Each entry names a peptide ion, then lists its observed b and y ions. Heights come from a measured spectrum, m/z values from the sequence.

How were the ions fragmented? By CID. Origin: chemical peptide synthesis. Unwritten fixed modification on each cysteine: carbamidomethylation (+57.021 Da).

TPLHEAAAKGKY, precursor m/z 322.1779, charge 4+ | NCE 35
182.081 : 2 [y1] | 225.129 : 2 [b4++] | 307.171 : 8 [b9+++] | 310.176 : 1 [y2]
354.706 : 2 [y7++] | 363.201 : 18 [y10+++] | 367.198 : 2 [y3] | 368.877 : 2 [b11+++]
395.552 : 4 [y11+++] | 396.206 : 100 [b8++] | 419.227 : 3 [y8++] | 487.756 : 5 [y9++]
488.764 : 2 [b10++] | 544.298 : 1 [y10++]

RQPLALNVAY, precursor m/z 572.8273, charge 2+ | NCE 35
182.081 : 6 [y1] | 253.118 : 12 [y2] | 285.167 : 5 [b2] | 352.187 : 2 [y3]
397.238 : 4 [b7++] | 446.772 : 69 [b8++] | 466.230 : 4 [y4] | 482.290 : 100 [b9++]
495.304 : 3 [b4] | 566.341 : 4 [b5] | 650.351 : 1 [y6] | 679.425 : 9 [b6]
793.468 : 9 [b7] | 860.488 : 3 [y8] | 892.536 : 23 [b8] | 963.573 : 11 [b9]

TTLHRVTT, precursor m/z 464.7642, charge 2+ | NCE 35
203.103 : 22 [b2] | 221.113 : 9 [y2] | 305.177 : 4 [b5++] | 307.174 : 23 [y5++]
316.187 : 2 [b3] | 320.182 : 1 [y3] | 354.711 : 12 [b6++] | 363.716 : 100 [y6++]
405.235 : 92 [b7++] | 414.240 : 43 [y7++] | 453.246 : 18 [b4] | 476.283 : 32 [y4]
609.347 : 7 [b5] | 613.342 : 63 [y5] | 708.415 : 27 [b6] | 726.426 : 38 [y6]
809.463 : 2 [b7]

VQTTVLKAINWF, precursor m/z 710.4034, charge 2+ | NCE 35
228.134 : 4 [b2] | 329.182 : 5 [b3] | 352.166 : 12 [y2] | 430.230 : 3 [b4]
446.258 : 1 [y7++] | 466.208 : 33 [y3] | 477.803 : 3 [b9++] | 529.298 : 13 [b5]
534.824 : 2 [b10++] | 546.316 : 2 [y9++] | 579.293 : 8 [y4] | 596.840 : 10 [y10++]
627.864 : 53 [b11++] | 642.382 : 11 [b6] | 650.330 : 11 [y5] | 660.869 : 12 [y11++]
770.477 : 11 [b7] | 778.425 : 25 [y6] | 841.514 : 9 [b8] | 891.509 : 45 [y7]
954.598 : 100 [b9] | 990.577 : 8 [y8] | 1068.641 : 34 [b10] | 1091.625 : 12 [y9]
1192.672 : 27 [y10] | 1254.720 : 2 [b11]

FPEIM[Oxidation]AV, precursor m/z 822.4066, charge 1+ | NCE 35
245.128 : 4 [b2] | 336.159 : 10 [y3] | 374.171 : 24 [b3] | 449.243 : 13 [y4]
487.255 : 51 [b4] | 578.285 : 3 [y5] | 634.291 : 66 [b5] | 675.338 : 18 [y6]
705.328 : 100 [b6]